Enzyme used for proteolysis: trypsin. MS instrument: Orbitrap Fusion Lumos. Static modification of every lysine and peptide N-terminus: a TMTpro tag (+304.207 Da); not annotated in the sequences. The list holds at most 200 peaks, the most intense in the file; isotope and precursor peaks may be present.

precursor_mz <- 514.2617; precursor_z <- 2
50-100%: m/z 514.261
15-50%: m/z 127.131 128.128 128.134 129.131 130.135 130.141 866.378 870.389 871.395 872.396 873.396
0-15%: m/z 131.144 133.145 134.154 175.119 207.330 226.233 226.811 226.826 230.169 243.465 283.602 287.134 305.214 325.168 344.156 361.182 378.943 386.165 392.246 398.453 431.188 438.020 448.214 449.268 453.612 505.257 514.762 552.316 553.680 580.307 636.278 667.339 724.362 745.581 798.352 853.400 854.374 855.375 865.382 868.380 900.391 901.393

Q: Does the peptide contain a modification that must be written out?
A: Modifications to report: none.

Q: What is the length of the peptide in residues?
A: The peptide has 7 residues.

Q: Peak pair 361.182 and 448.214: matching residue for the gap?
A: That is a gap of 87.032, so it matches serine (S) (residue mass 87.032).

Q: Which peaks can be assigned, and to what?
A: y1+ +R = 175.119, y3+ +GE = 361.182, y4+ +S = 448.214, y6+ +GM = 636.278, b1+ +S = 392.246, b2+ +G = 449.268, b3+ +M = 580.307, b4+ +S = 667.339, b5+ +G = 724.362, b6+ +E = 853.400, y2-NH3+ = 287.134, y3-NH3+ = 344.156, y4-NH3+ = 431.188, a3+ = 552.316, precursor-H2O++ = 505.257, precursor++ = 514.261, whole tag = 305.214, reporter = 127.131, reporter = 128.128, reporter = 128.134, reporter = 129.131, reporter = 130.135, reporter = 130.141, reporter = 131.144, reporter = 133.145, reporter = 134.154, precursor++ iso1 = 514.762

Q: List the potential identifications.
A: SGMSGER 99%